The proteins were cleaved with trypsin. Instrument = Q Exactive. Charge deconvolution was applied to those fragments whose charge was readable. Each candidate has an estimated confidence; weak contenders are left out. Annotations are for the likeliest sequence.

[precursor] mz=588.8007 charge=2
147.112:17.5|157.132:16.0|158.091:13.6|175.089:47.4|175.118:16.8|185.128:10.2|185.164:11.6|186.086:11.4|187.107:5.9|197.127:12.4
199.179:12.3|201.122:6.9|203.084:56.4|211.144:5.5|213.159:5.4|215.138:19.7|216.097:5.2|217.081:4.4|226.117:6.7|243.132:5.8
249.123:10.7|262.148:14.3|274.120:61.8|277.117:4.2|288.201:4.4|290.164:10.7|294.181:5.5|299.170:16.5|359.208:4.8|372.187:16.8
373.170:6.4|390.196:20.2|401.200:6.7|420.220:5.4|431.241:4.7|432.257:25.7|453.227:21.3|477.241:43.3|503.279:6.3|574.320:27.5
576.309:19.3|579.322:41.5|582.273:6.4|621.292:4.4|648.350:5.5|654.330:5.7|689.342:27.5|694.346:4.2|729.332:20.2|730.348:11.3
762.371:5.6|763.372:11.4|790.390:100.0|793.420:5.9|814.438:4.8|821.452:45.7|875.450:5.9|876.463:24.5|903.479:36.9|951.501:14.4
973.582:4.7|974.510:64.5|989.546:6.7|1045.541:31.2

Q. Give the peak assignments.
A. 147.112 y1 +K; 390.196 y3 +QD; 503.279 y4 +I; 574.320 y5 +A; 689.342 y6 +D; 790.390 y7 +T; 903.479 y8 +L; 974.510 y9 +A; 1045.541 y10 +A; 203.084 b2 +MA; 274.120 b3 +A; 372.187 y3-H2O; 373.170 y3-NH3; 175.089 a2; 157.132 int(AL-CO); 185.128 int(AL); 197.127 int(LT-H2O); 215.138 int(LT); 217.081 int(TD); 401.200 int(ALTD)

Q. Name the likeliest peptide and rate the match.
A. MAALTDAIQDK
Chance of being right: 0.99

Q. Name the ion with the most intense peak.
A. At m/z 790.390: y7, corresponding to the last 7 residues (TDAIQDK), charge 1+.

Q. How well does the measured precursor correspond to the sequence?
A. The expected m/z is 588.8001, making the error +1.0 ppm.

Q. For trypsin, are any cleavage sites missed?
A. There are none.